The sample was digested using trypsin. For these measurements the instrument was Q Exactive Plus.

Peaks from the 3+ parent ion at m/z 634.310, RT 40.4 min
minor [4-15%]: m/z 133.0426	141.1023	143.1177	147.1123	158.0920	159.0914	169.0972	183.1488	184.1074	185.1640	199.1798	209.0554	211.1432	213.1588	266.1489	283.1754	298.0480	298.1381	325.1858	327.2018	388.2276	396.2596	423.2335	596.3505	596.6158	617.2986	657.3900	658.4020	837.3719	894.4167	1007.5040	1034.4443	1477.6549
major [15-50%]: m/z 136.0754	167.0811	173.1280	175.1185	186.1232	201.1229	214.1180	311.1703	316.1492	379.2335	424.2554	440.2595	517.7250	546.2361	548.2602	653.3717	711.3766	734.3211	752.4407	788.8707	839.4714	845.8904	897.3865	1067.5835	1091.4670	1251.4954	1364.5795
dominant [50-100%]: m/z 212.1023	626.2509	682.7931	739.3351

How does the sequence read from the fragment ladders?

The uncharged mass of the precursor at m/z 634.310 (3+) is 1899.908 Da.

y series, read from the C-terminus, starting from water plus a proton (19.018):
y1 175.1185: +156.1007 = R
y? 388.2276: +213.1091 = a gap (could be G + R, or N + V, in either order)
y? 548.2602: +160.0326 = C(+57.02)
y? 734.3211: +186.0609 = E(+57.02)
y? 897.3865: +163.0654 = Y
y? 1034.4443: +137.0578 = H
y? 1091.4670: +57.0227 = G
y? 1251.4954: +160.0284 = C(+57.02)
y? 1364.5795: +113.0841 = L/I
y? 1477.6549: +113.0754 = L/I
Taking the last y ion from MH+ leaves 423.26 = a gap of unknown composition

b series, read from the N-terminus, beginning at a proton (1.007):
b2 211.1432: +210.1359 = a gap (could be L/I + P, in either order)
b3 325.1858: +114.0426 = N
b4 424.2554: +99.0696 = V

Sequence with mass gaps: {210.1359}NVLLC[Carbamidomethyl]GHYE[Carbamidomethyl]C[Carbamidomethyl]{213.1091}R. Any L could be I.

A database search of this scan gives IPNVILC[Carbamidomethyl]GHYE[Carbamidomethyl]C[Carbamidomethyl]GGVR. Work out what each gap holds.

Gap 210.1359 -> IP (210.137)
Gap 213.1091 -> GGV (213.111)
Total: 1899.908 Da calculated, 1899.908 Da from the precursor.

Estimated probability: 90%
Assigned peaks:
  175.1185 y1
  388.2276 y4
  548.2602 y5
  734.3211 y6
  897.3865 y7
  1034.4443 y8
  517.7250 y8(2+)
  1091.4670 y9
  546.2361 y9(2+)
  1251.4954 y10
  626.2509 y10(2+)
  1364.5795 y11
  682.7931 y11(2+)
  1477.6549 y12
  739.3351 y12(2+)
  788.8707 y13(2+)
  845.8904 y14(2+)
  894.4167 y15(2+)
  596.6158 y15(3+)
  211.1432 b2
  325.1858 b3
  424.2554 b4
  158.0920 y1-NH3
  837.3719 y14-NH3(2+)
  183.1488 a2
  396.2596 a4
  184.1074 int PN-CO
  185.1640 int VI-CO
  186.1232 int NV-CO
  212.1023 int PN
  213.1588 int VI
  214.1180 int NV
  311.1703 int PNV
  327.2018 int NVI
  133.0426 imm(C(cam))
  136.0754 imm(Y)